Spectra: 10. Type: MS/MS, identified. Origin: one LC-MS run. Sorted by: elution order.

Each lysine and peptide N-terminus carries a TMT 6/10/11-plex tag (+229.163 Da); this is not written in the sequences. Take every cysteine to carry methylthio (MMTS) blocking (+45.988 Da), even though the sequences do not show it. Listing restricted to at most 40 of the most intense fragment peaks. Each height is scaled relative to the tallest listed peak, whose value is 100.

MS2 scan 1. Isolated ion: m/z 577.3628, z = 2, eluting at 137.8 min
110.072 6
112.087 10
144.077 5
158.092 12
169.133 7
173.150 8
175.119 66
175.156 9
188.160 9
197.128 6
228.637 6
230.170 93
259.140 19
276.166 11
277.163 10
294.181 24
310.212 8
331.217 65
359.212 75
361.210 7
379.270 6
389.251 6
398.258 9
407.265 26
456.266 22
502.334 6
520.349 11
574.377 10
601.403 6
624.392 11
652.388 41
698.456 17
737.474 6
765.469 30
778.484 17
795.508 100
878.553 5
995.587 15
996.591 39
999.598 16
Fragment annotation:
175.119: y_1 +R
276.166: y_2 +T
389.251: y_3 +I
502.334: y_4 +L
601.403: y_5 +V
698.456: y_6 +P
795.508: y_7 +P
398.258: y_7²⁺
359.212: b_1 +E
456.266: b_2 +P
652.388: b_4 +PV
765.469: b_5 +L
878.553: b_6 +I
158.092: y_1-NH3
259.140: y_2-NH3
778.484: y_7-NH3
331.217: a_1
624.392: a_4
737.474: a_5
169.133: PV-CO internal
197.128: PV internal
294.181: PPV internal
310.212: PVL internal
407.265: PPVL internal
520.349: PPVLI internal
112.087: Imm-R-NH3
230.170: whole tag
First choice: EPPVLITR 99%
Modifications: only the fixed ones

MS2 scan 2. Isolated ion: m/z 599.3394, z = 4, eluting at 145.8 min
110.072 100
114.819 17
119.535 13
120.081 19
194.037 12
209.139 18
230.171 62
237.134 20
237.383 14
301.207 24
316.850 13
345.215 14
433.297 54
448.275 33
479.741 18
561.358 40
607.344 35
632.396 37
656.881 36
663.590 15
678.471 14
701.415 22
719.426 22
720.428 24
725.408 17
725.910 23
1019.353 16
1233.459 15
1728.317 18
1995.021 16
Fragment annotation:
433.297: y_2 +GK
607.344: y_9²⁺
656.881: y_10²⁺ +V
725.408: y_11²⁺ +H
301.207: b_1 +A
448.275: b_2 +F
561.358: b_3 +L
632.396: b_4 +A
719.426: b_5 +S
701.415: b_5-H2O
209.139: HV-CO internal
237.134: HV internal
110.072: Imm-H
120.081: Imm-F
230.171: whole tag
725.910: y_11²⁺ 13C
First choice: AFLASPEHVNRPINAN(deam)GK 90% / AFLASPEHVN(deam)RPINANGK 5%
Modifications: deamidation on N16

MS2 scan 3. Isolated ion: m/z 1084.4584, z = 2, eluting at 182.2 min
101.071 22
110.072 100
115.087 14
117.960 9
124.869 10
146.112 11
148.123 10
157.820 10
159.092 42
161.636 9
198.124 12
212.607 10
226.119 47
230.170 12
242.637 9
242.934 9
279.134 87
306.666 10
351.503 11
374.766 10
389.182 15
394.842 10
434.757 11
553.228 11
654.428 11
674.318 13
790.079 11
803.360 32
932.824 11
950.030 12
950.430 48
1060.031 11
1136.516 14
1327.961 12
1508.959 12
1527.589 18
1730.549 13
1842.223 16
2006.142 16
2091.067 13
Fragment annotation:
279.134: y_2 +PY
674.318: b_4
803.360: b_5 +E
950.430: b_6 +F
1136.516: b_7 +W
389.182: y_3-H2O
198.124: PQ-CO internal
226.119: PQ internal
101.071: Imm-Q
110.072: Imm-H
159.092: Imm-W
230.170: whole tag
First choice: DAEEEFWCNQHPQPY 85% / none of these 15%
Modifications: only the fixed ones
Specificity: one end was not made by the enzyme

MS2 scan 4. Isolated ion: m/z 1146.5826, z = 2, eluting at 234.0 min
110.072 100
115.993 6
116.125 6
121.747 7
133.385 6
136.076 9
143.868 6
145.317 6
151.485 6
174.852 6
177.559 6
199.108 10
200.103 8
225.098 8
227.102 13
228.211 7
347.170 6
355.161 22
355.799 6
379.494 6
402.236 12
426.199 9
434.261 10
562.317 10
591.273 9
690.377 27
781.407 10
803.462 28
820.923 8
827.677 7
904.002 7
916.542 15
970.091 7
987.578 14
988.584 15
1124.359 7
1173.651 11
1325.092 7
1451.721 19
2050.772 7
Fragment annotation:
591.273: y_5
434.261: b_2 +GF
562.317: b_3 +Q
690.377: b_4 +Q
803.462: b_5 +I
916.542: b_6 +L
987.578: b_7 +A
1173.651: b_9 +GE
1451.721: b_11 +YD
347.170: y_3-H2O
199.108: PE-CO internal
200.103: QA internal
227.102: PE internal
355.161: PEQ internal
426.199: PEQA internal
110.072: Imm-H
136.076: Imm-Y
988.584: b_7 13C
First choice: GFQQILAGEYDHLPEQAF 99%
Modifications: only the fixed ones
Specificity: one end was not made by the enzyme

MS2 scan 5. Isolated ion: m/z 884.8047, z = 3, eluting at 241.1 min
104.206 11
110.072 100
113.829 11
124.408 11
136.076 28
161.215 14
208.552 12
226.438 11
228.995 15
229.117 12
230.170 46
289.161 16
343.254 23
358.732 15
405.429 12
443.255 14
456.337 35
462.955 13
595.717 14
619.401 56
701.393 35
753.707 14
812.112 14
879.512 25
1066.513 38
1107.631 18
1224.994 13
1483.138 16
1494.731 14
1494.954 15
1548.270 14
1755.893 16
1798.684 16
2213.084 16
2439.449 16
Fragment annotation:
289.161: y_2 +NR
701.393: y_6
1066.513: y_9 +SYD
343.254: b_1 +L
456.337: b_2 +I
619.401: b_3 +Y
879.512: b_5 +PY
1107.631: b_7 +VE
229.117: VE internal
110.072: Imm-H
136.076: Imm-Y
230.170: whole tag
First choice: LIYPYVELDLHSYDLGIENR via the M+1 peak 90%
Modifications: only the fixed ones

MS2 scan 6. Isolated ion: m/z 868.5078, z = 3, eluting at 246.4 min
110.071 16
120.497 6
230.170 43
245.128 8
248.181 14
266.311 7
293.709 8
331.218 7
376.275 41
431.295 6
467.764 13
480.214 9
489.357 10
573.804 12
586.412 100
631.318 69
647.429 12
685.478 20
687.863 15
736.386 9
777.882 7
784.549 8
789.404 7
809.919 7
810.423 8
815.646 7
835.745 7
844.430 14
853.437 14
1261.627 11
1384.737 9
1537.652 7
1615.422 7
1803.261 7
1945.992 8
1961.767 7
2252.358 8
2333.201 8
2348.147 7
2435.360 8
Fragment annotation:
376.275: y_1 +K
489.357: y_2 +L
586.412: y_3 +P
293.709: y_3²⁺
685.478: y_4 +V
784.549: y_5 +V
331.218: b_1 +T
480.214: b_2 +C
467.764: b_4²⁺ +PK
573.804: b_6²⁺ +PD
1261.627: b_7 +D
631.318: b_7²⁺
687.863: b_8²⁺ +L
736.386: b_9²⁺ +P
809.919: b_10²⁺ +F
853.437: b_11²⁺ +S
844.430: b_11-H2O²⁺
245.128: PF internal
230.170: whole tag
810.423: b_10²⁺ 13C
First choice: TCPKPDDLPFSIVVPLK via the M+1 peak 99%
Modifications: only the fixed ones

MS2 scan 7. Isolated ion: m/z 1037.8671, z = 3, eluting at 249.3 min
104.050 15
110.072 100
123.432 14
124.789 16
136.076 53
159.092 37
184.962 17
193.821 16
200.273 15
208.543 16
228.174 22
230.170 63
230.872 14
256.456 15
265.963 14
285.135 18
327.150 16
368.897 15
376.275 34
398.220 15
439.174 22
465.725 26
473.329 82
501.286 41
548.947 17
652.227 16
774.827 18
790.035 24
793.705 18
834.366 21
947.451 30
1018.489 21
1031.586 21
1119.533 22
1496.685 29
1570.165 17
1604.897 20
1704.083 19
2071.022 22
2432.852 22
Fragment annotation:
376.275: y_1 +K
473.329: y_2 +P
1031.586: y_7
501.286: b_3 +GVD
834.366: b_6 +CPS
947.451: b_7 +L
1018.489: b_8 +A
1119.533: b_9 +T
1496.685: b_12 +YVD
285.135: HF internal
398.220: HFL internal
439.174: DWH internal
110.072: Imm-H
136.076: Imm-Y
159.092: Imm-W
230.170: whole tag
First choice: GVDCPSLATYVDWHFLLESQTPK via the M+1 peak 90%
Modifications: only the fixed ones

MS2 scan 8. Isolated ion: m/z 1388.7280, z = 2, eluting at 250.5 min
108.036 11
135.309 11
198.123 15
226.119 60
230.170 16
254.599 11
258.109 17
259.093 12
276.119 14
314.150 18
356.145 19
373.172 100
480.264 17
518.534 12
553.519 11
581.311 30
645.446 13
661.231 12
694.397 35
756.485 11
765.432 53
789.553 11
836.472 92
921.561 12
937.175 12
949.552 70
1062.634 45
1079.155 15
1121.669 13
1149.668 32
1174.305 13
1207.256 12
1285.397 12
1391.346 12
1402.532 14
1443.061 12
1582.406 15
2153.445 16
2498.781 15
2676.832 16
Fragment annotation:
276.119: y_2 +QE
373.172: y_3 +P
480.264: b_2 +SY
581.311: b_3 +T
694.397: b_4 +I
765.432: b_5 +A
836.472: b_6 +A
949.552: b_7 +L
1062.634: b_8 +L
1149.668: b_9 +S
258.109: y_2-H2O
259.093: y_2-NH3
356.145: y_3-NH3
921.561: a_7
1121.669: a_9
198.123: PQ-CO internal
226.119: PQ internal
230.170: whole tag
First choice: SYTIAALLSPFSYSTTAVVSNPQE via the M+1 peak 90%
Modifications: only the fixed ones

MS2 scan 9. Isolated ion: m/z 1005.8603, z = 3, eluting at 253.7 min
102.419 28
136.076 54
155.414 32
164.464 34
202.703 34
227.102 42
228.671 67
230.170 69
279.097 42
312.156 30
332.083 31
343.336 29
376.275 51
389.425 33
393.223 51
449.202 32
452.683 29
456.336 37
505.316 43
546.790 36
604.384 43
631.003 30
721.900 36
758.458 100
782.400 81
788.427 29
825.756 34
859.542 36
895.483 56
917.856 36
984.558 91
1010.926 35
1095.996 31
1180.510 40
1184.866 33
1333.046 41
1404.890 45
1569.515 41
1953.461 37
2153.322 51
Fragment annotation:
376.275: y_1 +K
505.316: y_2 +E
604.384: y_3 +V
456.336: b_2 +IL
758.458: b_5 +QSS
984.558: b_7 +PE
449.202: IGYD internal
136.076: Imm-Y
230.170: whole tag
First choice: ILQSSPEIGYDAMLGDFVNMVEK via the M+1 peak 85% / none of these 15%
Modifications: only the fixed ones

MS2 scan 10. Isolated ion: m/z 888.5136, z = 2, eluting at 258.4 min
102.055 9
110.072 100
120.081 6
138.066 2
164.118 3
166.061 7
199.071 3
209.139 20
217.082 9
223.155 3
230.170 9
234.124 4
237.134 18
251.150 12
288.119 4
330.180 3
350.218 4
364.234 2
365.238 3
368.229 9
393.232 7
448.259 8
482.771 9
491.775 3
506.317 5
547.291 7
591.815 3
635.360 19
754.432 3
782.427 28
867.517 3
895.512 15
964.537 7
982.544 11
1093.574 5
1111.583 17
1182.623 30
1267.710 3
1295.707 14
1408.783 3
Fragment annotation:
368.229: y_3 +HVL
393.232: b_1 +Y
506.317: b_2 +L
635.360: b_3 +E
782.427: b_4 +F
895.512: b_5 +I
982.544: b_6 +S
1111.583: b_7 +E
1182.623: b_8 +A
1295.707: b_9 +I
1408.783: b_10 +I
350.218: y_3-H2O
964.537: b_6-H2O
1093.574: b_7-H2O
365.238: a_1
754.432: a_4
867.517: a_5
1267.710: a_9
199.071: SE-H2O internal
209.139: HV-CO internal
217.082: SE internal
223.155: IH-CO internal
237.134: HV internal
251.150: IH internal
288.119: SEA internal
364.234: IIH internal
102.055: Imm-E
110.072: Imm-H
120.081: Imm-F
230.170: whole tag
First choice: YLEFISEAIIHVL 99%
Modifications: only the fixed ones
Specificity: one end was not made by the enzyme

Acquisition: Source organism: Oryctolagus cuniculus. The study tests whether microflow LC-MS/MS can replace nanoflow LC-MS/MS for deep TMT-based proteomics, applied to rabbit left ventricular myocardium from severe daunorubicin-induced cardiomyopathy. Three daunorubicin-treated and three saline control rabbits were TMT-labelled, pooled, and analysed after 1D or 2D (high-pH fractionation) separation. Experimental condition: strain: New Zealand White; material: left ventricular myocardium; tmt channels: daunorubicin-treated and saline control, 3 animals each. Digestion of the proteins employed trypsin. Peptides were fragmented with HCD and the spectra were recorded on Q Exactive.